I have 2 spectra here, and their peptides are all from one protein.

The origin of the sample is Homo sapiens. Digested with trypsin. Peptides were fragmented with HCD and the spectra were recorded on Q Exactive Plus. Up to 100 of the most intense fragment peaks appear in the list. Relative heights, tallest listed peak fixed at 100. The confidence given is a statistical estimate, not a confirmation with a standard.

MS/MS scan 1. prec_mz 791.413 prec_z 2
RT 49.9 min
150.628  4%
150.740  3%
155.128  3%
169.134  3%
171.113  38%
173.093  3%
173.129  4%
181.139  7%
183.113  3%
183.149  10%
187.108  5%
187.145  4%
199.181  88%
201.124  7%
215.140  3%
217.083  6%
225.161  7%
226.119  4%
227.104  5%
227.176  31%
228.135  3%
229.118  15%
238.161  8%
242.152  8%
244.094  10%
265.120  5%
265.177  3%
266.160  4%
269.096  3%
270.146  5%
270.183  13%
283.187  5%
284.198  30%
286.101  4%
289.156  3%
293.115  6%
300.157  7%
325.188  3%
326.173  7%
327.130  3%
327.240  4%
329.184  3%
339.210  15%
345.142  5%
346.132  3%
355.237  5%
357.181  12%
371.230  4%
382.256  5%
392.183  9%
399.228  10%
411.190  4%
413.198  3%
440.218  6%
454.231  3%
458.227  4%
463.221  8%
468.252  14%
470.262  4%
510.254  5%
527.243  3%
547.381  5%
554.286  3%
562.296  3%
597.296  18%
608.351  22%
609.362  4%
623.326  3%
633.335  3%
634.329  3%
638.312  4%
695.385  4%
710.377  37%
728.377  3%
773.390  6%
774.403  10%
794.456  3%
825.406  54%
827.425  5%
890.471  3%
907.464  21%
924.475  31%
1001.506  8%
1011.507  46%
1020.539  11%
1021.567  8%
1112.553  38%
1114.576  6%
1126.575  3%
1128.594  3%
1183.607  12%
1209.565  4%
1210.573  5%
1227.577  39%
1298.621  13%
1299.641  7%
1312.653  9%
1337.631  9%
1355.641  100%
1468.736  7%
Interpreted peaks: y1+ 181.139, y2+ 238.161, y3+ 339.210, y4+ 468.252, y5+ 597.296, y6+ 710.377, y7+ 825.406, y8+ 924.475, y9+ 1011.507, y10+ 1112.553, y11+ 1227.577, y12+ 1298.621, y13+ 1355.641, y14+ 1468.736, b2+ 227.176, b3+ 284.198, b4+ 355.237, b5+ 470.262, y8-NH3++ 454.231, y11-H2O+ 1209.565, y13-H2O+ 1337.631, a2+ 199.181, a4+ 327.240, int LG 171.113, int SV 187.108, int DL-CO 201.124, int DT 217.083, int DL 229.118, int LGA 242.152, int GAD 244.094, int GADT 345.142, int LGAD 357.181, y11-H2O+ iso1 1210.573
Shortlist:
1) ILGADTSVDLEETGR(+6)	99%

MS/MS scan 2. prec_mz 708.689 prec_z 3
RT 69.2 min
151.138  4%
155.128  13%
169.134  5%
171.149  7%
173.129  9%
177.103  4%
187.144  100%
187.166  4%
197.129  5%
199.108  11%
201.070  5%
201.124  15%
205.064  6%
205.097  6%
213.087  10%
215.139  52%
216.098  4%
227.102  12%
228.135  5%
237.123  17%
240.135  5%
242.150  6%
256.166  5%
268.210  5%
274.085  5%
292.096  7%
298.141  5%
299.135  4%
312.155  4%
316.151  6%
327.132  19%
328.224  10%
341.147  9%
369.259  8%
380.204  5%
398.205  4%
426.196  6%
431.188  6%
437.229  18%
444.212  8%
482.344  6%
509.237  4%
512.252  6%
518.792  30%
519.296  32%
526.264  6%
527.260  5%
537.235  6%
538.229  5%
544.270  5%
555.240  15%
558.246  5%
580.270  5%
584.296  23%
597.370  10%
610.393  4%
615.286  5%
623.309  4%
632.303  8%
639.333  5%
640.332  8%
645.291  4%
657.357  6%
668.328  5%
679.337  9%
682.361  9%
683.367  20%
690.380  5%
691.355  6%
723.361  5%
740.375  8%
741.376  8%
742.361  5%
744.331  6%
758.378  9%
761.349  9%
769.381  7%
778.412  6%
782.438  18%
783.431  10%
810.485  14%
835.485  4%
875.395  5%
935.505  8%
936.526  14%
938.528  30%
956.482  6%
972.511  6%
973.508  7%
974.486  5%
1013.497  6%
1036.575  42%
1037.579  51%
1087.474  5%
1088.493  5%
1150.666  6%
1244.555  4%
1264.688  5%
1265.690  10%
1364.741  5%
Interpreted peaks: y1+ 151.138, y3+ 380.204, y4+ 437.229, y5+ 584.296, y6+ 683.367, y7+ 782.438, y9+ 938.528, y10+ 1037.579, y10++ 519.296, y13++ 682.361, b2+ 205.064, b3+ 292.096, b6+ 632.303, b7+ 761.349, b10+ 1087.474, b3-H2O+ 274.085, b6-NH3+ 615.286, b7-NH3+ 744.331, int VGV 256.166, int PDN 327.132, int PDNV 426.196
Shortlist:
1) GM(ox)SLNLEPDNVGVVVFGNDK(+4)	99%

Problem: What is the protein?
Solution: ATP synthase F(1) complex subunit alpha, mitochondrial (ATP5F1A, P25705).

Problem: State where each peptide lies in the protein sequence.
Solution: ILGADTSVDLEETGR (59-73), GMSLNLEPDNVGVVVFGNDK (104-123).

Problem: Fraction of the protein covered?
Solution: The covered part amounts to 35 of 553 residues (6%).